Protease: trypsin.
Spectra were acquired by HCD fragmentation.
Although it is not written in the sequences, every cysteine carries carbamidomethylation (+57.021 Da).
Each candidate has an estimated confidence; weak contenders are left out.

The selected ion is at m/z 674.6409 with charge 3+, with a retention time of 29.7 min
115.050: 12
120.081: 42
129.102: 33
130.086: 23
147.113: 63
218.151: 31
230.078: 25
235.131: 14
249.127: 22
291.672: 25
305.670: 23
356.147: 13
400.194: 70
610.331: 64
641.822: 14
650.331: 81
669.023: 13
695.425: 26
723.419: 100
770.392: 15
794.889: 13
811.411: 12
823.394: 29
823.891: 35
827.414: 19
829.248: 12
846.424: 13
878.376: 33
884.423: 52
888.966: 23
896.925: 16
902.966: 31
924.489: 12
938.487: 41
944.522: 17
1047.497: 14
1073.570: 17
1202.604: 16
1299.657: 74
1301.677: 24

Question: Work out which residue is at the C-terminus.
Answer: Lysine, K.

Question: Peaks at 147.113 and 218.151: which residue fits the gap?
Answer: A residue mass of 71.037, that of alanine (A), matches the observed gap of 71.038.

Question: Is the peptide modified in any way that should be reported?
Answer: Yes, report deamidation on N3.

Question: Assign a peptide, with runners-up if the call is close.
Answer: GGN[+0.9840]FGGRSSGPYGGGGQYFAK - 99%

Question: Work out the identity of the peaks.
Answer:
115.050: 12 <b2>
120.081: 42 <immonium F>
129.102: 33 <y1-H2O>
130.086: 23 <y1-NH3>
147.113: 63 <y1>
218.151: 31 <y2>
230.078: 25 <b3>
235.131: 14 <unknown>
249.127: 22 <unknown>
291.672: 25 <unknown>
305.670: 23 <unknown>
356.147: 13 <unknown>
400.194: 70 <unknown>
610.331: 64 <unknown>
641.822: 14 <unknown>
650.331: 81 <unknown>
669.023: 13 <unknown>
695.425: 26 <unknown>
723.419: 100 <unknown>
770.392: 15 <y7>
794.889: 13 <y16++>
811.411: 12 <unknown>
823.394: 29 <y17++>
823.891: 35 <y17++ iso1>
827.414: 19 <y8>
829.248: 12 <unknown>
846.424: 13 <unknown>
878.376: 33 <b10>
884.423: 52 <y9>
888.966: 23 <unknown>
896.925: 16 <y18++>
902.966: 31 <unknown>
924.489: 12 <unknown>
938.487: 41 <unknown>
944.522: 17 <unknown>
1047.497: 14 <y10>
1073.570: 17 <unknown>
1202.604: 16 <unknown>
1299.657: 74 <unknown>
1301.677: 24 <unknown>

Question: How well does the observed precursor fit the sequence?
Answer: Calculated m/z: 674.6415; error: -0.9 ppm.